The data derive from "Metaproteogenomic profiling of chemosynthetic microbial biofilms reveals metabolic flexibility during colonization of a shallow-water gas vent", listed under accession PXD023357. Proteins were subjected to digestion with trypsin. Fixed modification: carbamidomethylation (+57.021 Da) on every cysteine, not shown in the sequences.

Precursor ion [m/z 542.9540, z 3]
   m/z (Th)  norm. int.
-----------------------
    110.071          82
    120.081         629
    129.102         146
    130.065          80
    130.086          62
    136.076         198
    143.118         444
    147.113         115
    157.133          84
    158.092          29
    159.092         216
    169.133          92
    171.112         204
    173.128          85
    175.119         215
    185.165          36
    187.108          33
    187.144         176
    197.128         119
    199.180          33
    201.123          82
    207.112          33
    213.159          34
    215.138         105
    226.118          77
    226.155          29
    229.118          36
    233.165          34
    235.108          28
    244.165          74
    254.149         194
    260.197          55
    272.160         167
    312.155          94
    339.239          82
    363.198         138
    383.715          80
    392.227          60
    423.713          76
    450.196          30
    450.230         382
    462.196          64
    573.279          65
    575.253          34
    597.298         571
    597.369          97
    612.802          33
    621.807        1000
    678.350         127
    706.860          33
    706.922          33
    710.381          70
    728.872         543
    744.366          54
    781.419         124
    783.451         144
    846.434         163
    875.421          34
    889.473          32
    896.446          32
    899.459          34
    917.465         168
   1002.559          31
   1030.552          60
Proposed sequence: GLTIPQVDAIFSSTR with a sodium ion in place of a proton (+21.982 Da) (unlocalised) - 90%
Neutral mass: 1625.840 Da
Fragment ions: 120.081 = imm F | 143.118 = a2 | 158.092 = y1-NH3 | 171.112 = b2 | 175.119 = y1 | 187.144 = internal LT-CO | 197.128 = internal LT-H2O | 207.112 = internal FS-CO | 215.138 = internal LT | 226.118 = internal PQ | 235.108 = internal FS | 244.165 = a3 | 254.149 = b3-H2O | 272.160 = b3 | 363.198 = y3 | 450.230 = y4 | 462.196 = internal PQVD[+21.9819] | 573.279 = y10 2+ | 597.298 = y5 | 612.802 = y11-H2O 2+ | 621.807 = y11 2+ | 678.350 = y12 2+ | 710.381 = y6 | 728.872 = y13 2+ | 781.419 = y7 | 846.434 = b8 | 889.473 = a9 | 899.459 = b9-H2O | 917.465 = b9 | 1002.559 = a10 | 1030.552 = b10